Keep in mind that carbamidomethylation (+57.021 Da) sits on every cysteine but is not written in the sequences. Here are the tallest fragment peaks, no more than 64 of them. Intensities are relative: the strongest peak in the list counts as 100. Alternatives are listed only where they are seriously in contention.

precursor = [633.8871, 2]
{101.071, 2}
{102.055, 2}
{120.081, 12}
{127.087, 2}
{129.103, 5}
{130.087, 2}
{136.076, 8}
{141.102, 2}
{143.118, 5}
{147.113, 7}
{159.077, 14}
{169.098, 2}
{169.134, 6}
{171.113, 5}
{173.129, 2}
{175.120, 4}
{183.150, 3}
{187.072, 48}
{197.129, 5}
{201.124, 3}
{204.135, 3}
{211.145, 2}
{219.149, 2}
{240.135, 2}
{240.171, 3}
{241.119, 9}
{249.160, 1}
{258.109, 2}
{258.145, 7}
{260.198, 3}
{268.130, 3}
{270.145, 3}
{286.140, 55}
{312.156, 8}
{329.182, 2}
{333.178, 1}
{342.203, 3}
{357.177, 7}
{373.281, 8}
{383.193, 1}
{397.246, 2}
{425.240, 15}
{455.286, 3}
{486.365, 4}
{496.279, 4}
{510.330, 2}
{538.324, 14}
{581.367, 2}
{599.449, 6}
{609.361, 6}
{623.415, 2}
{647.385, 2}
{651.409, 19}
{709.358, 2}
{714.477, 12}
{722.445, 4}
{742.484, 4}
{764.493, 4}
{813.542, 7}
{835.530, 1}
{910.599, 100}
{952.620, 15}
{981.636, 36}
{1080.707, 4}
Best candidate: DAVAPVDLILLK (secure, 99%)
Mods: none; Formula: C59H103N13O17; Monoisotopic mass: 1265.7595 Da; Matched intensity: 78%; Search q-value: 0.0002; Source protein: ATPase RavA (ravA, A0A7H8UB54); Location: 270-281; Residues the ladder does not order: D1-A2
Fragment assignments: 147.113 [y1]; 260.198 [y2]; 373.281 [y3]; 486.365 [y4]; 599.449 [y5]; 714.477 [y6]; 813.542 [y7]; 910.599 [y8]; 981.636 [y9]; 1080.707 [y10]; 187.072 [b2]; 286.140 [b3]; 357.177 [b4]; 129.103 [y1-H2O]; 130.087 [y1-NH3]; 268.130 [b3-H2O]; 159.077 [a2]; 258.145 [a3]; 329.182 [a4]; 141.102 [int. AP-CO]; 143.118 [int. AV-CO]; 169.098 [int. AP]; 169.134 [int. PV-CO]; 171.113 [int. AV]; 197.129 [int. PV]; 312.156 [int. PVD]; 342.203 [int. DLI]; 383.193 [int. APVD]; 425.240 [int. PVDL]; 455.286 [int. DLIL]; 538.324 [int. PVDLI]; 651.409 [int. PVDLIL]

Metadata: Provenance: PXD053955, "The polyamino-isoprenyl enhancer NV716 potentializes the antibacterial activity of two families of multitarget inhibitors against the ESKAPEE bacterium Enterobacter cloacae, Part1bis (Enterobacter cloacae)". Sample species: Enterobacter cloacae. The sample: strain: ATCC 23355; material: cell lysate; extract: streptavidin enrichment of click-labelled proteins. The digest was prepared with trypsin. What were the spectra measured on? Q Exactive Plus. Multiply charged fragments may be listed at their singly charged m/z, since the data were charge-deconvoluted.